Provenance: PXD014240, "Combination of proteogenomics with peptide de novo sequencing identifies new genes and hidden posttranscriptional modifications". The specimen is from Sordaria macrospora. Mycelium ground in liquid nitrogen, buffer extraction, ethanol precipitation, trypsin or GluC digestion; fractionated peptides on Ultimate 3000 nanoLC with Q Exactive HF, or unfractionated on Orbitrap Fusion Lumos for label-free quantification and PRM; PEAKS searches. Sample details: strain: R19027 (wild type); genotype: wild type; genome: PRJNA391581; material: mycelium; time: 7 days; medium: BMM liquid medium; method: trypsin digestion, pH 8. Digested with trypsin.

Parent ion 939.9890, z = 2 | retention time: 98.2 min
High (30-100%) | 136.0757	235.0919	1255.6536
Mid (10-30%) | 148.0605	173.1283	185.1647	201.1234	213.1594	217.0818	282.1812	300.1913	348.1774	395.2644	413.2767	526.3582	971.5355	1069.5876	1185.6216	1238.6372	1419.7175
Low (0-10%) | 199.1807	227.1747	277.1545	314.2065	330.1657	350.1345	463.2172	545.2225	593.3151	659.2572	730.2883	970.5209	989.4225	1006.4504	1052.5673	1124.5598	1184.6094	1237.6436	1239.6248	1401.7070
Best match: VLSIINSENVDAYLLSE
Certainty: almost certain
Mods: none | Molecular formula: C83H135N19O30 | Monoisotopic mass: 1877.9622 Da | Cleavages seen: 11 of 16 | From protein: adenosylmethionine decarboxylase (SMACR_03157, A0A8S8ZY19) | Precursor neutral mass: 1877.963 Da | Peptide ends: one end was not made by the enzyme | Residues whose order the peaks leave open: V1-L2, N6-N9, Y13-L14
Assigned peaks:
136.0757  imm Y
148.0605  y1+
173.1283  internal LS-CO
185.1647  a2+
199.1807  internal II-CO
201.1234  internal LS
213.1594  b2+
217.0818  y2-H2O+
227.1747  internal II
235.0919  y2+
277.1545  internal YL
282.1812  b3-H2O+
300.1913  b3+
314.2065  internal LSI
330.1657  y3-H2O+
348.1774  y3+
350.1345  internal DAY
395.2644  b4-H2O+
413.2767  b4+
463.2172  internal DAYL
526.3582  b5+
970.5209  b9+
1052.5673  b10-NH3+
1069.5876  b10+
1184.6094  b11+
1237.6436  b12-H2O+
1238.6372  b12-NH3+
1255.6536  b12+